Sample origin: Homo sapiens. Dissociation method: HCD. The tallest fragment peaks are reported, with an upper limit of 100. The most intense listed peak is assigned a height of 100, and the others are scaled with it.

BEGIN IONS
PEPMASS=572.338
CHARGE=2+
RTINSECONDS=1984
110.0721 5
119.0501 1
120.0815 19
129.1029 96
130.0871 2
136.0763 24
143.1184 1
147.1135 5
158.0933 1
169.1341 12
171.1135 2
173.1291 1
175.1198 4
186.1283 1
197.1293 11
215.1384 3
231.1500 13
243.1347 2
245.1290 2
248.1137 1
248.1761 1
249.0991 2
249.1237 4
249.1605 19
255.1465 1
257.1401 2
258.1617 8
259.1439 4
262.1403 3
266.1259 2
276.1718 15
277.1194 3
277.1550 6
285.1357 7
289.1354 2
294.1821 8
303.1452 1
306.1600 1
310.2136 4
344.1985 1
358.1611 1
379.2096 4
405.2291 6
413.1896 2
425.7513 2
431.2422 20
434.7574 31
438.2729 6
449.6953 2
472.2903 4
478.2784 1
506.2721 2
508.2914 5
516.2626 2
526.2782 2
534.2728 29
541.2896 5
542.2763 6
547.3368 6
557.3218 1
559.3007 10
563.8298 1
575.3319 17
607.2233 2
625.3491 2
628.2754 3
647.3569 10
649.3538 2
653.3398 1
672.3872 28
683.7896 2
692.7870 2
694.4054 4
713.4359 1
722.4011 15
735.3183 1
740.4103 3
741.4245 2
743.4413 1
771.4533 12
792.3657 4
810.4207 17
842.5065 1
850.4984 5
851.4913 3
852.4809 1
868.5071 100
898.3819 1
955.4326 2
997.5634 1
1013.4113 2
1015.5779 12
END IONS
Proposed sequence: KFPVIQHFK
Estimated probability: 0.99
Mods: none
Intensity explained: 70%
Backbone bonds with an ion: 8 of 8
Assignments:
ion	m/z
immonium H	110.0721
immonium F	120.0815
y1-H2O	129.1029
y1-NH3	130.0871
y1	147.1135
PV-CO internal	169.1341
PV internal	197.1293
FP internal	245.1290
a2	248.1761
HF-CO internal	257.1401
b2-H2O	258.1617
b2-NH3	259.1439
QH internal	266.1259
b2	276.1718
y2-NH3	277.1550
HF internal	285.1357
y2	294.1821
PVI internal	310.2136
FPV internal	344.1985
IQH internal	379.2096
b7²⁺	425.7513
y3	431.2422
y7²⁺	434.7574
PVIQ internal	438.2729
b4	472.2903
VIQH internal	478.2784
y8²⁺	508.2914
IQHF internal	526.2782
y4-H2O	541.2896
y4-NH3	542.2763
y4	559.3007
p-NH3²⁺	563.8298
PVIQH internal	575.3319
y5	672.3872
b6	713.4359
PVIQHF internal	722.4011
y6	771.4533
b7	850.4984
y7	868.5071
b8	997.5634
y8	1015.5779